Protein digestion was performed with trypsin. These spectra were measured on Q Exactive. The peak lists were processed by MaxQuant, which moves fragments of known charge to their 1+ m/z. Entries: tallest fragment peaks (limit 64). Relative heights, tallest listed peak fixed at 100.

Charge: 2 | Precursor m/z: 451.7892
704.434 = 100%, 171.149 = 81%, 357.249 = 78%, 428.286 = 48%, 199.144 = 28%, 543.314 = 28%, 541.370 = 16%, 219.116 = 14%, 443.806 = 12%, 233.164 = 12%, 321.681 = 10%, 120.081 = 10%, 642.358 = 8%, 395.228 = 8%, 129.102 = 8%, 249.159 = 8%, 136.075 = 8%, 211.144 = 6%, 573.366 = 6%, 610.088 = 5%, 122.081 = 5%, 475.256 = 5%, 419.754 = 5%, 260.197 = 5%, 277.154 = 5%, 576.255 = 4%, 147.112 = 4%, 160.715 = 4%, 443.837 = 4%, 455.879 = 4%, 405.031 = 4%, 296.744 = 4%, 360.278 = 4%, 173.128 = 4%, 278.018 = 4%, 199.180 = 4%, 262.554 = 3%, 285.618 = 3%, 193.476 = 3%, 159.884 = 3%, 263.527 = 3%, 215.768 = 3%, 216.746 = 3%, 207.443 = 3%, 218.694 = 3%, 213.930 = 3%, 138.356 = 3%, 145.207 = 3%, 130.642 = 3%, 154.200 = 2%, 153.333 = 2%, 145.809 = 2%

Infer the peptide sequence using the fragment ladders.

The neutral mass is 901.564 Da for the 2+ precursor at m/z 451.7892.

Here is the y series, read from the C-terminus and starting from water plus a proton (19.018):
y1 147.112: +128.094 = K
y2 260.197: +113.085 = L/I
y3 357.249: +97.052 = P
y4 428.286: +71.037 = A
y5 541.370: +113.084 = L/I
y6 704.434: +163.064 = Y
Gap between the last y ion and the whole peptide (MH+): 198.14 = perhaps V + V

Partial sequence: (198.14 Da)YLAPLK. Leu and Ile weigh the same, so both are written L.

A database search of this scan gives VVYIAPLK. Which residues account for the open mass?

Gap 198.14 -> VV (198.137)
Calculated mass 901.564 Da; observed 901.564 Da.

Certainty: 99%
Peak annotations:
- 704.434: y6
- 171.149: a2
- 357.249: y3
- 428.286: y4
- 199.144: b2
- 541.370: y5
- 129.102: y1-18
- 249.159: int. YI-28
- 136.075: Imm-Y
- 211.144: int. PL
- 260.197: y2
- 277.154: int. YI
- 147.112: y1